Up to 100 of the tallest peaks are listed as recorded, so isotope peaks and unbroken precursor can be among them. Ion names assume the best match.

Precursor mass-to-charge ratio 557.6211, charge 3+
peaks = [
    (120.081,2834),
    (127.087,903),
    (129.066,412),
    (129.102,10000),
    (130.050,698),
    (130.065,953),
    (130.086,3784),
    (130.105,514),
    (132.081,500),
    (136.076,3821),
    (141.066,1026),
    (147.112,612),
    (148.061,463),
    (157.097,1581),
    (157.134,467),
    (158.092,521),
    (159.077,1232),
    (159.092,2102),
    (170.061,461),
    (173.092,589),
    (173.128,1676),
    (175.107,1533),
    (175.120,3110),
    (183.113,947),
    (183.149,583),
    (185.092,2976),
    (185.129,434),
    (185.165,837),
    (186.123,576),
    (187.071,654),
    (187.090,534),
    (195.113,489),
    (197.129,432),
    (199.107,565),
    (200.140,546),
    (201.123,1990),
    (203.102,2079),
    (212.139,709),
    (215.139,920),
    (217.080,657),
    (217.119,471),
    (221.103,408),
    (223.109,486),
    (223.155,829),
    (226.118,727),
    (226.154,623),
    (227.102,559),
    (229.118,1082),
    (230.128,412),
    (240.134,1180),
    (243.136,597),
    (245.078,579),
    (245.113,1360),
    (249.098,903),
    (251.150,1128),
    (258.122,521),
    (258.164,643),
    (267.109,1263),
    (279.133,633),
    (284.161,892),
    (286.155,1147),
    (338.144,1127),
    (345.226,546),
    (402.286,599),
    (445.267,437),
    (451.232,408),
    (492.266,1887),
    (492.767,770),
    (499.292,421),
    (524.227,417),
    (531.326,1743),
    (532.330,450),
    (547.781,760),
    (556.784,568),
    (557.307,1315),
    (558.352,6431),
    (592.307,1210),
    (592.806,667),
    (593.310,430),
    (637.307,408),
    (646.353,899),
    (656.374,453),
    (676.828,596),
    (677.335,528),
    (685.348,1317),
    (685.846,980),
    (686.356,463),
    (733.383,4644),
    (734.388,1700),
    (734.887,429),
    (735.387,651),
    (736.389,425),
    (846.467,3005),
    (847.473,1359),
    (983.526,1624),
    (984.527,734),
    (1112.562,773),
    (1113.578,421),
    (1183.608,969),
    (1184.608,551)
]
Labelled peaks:
175.120 y1 +R
402.286 y3 +VK
531.326 y4 +E
646.353 y5 +D
733.383 y6 +S
846.467 y7 +L
983.526 y8 +H
492.266 y8++
1112.562 y9 +E
1183.608 y10 +A
592.307 y10++
685.348 y11++ +W
203.102 b2 +TT
158.092 y1-NH3
547.781 y9-H2O++
676.828 y11-NH3++
185.092 b2-H2O
284.161 b3-H2O
175.107 a2
338.144 internal-AEH
451.232 internal-AEHL
524.227 internal-WAEH
159.092 Imm-W
492.767 y8++ isotope
532.330 y4 isotope
592.806 y10++ isotope
593.310 y10++ 2nd isotope
677.335 y11-NH3++ isotope
685.846 y11++ isotope
734.388 y6 isotope
735.387 y6 2nd isotope
736.389 y6 3rd isotope
847.473 y7 isotope
984.527 y8 isotope
1184.608 y10 isotope
ID: TTVWAEHLSDEVKR (near certain)
Elemental formula: C73H115N21O24 | Calculated mass: 1669.8424 Da | Share of listed intensity explained: 39% | Backbone bonds with an ion: 11 of 13 | Specificity: one end was not made by the enzyme | Residues whose order the peaks leave open: V12-K13

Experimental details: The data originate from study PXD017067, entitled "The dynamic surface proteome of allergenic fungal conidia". Experimental condition: organism: Alternaria alternata; material: resting conidia. The sample was digested using trypsin. Instrument of acquisition: Q Exactive.